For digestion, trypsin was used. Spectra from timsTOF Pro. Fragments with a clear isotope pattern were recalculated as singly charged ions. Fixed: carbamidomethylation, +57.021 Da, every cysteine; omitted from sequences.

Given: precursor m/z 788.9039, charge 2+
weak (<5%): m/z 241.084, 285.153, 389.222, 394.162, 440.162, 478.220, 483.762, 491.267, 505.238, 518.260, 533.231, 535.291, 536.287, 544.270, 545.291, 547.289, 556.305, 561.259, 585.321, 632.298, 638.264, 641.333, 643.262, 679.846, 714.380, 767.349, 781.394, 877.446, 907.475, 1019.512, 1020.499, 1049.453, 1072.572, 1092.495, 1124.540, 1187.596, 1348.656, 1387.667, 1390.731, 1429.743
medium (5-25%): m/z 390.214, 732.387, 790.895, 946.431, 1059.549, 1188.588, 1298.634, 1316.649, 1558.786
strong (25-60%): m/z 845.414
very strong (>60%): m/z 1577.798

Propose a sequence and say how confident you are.
- FLQEK(+86.04)GPSVDWGK: strong

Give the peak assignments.
mz,ion
389.222,b3
390.214,y3
505.238,y4
518.260,b4
585.321,internal LQEK(+86.04)
714.380,b5-H2O
732.387,b5
845.414,y8
1059.549,y9
1072.572,b9
1187.596,b10
1188.588,y10
1298.634,y11-H2O
1316.649,y11
1429.743,y12

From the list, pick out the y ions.
y3, y4, y8, y9, y10, y11 and y12.

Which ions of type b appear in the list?
b3, b4, b5, b9 and b10.

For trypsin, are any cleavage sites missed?
No, none.

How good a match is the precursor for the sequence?
The calculated m/z comes out at 788.9039, for an error of 0.0 ppm.